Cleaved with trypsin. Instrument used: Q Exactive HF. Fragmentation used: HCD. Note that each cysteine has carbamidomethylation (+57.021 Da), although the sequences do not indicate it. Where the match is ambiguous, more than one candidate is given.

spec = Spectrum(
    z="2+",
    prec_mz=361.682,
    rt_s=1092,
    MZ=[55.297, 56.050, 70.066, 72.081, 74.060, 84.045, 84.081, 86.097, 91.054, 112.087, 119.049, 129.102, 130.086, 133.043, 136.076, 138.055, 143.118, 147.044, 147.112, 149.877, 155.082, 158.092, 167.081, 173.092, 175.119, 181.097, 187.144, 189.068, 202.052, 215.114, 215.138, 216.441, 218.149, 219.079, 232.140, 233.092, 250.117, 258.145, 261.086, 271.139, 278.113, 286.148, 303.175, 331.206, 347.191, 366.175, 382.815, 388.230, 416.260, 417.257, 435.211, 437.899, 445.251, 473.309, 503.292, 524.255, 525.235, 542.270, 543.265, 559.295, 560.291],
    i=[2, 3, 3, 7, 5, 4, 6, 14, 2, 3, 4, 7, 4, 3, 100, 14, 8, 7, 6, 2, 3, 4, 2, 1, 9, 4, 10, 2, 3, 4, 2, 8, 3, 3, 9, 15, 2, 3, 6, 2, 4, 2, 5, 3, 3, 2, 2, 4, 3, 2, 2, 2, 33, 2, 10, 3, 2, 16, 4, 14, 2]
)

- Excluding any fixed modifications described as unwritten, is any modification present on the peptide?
  The answer is no.

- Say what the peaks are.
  {"y1": 175.119, "y2": 232.140, "y3": 331.206, "y4": 388.230, "y5": 445.251, "y6": 559.295, "b2": 278.113, "y1-NH3": 158.092, "y2-NH3": 215.114, "y6-NH3": 542.270, "b2-NH3": 261.086, "a2": 250.117, "internal-GGVG": 271.139, "Imm-V": 72.081, "Imm-R-NH3": 112.087, "Imm-Y": 136.076}

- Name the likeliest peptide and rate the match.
  YNGGVGR, probability 99%

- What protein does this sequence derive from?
  Large ribosomal subunit protein uL22 (RPL17, P18621), residues 63 to 69.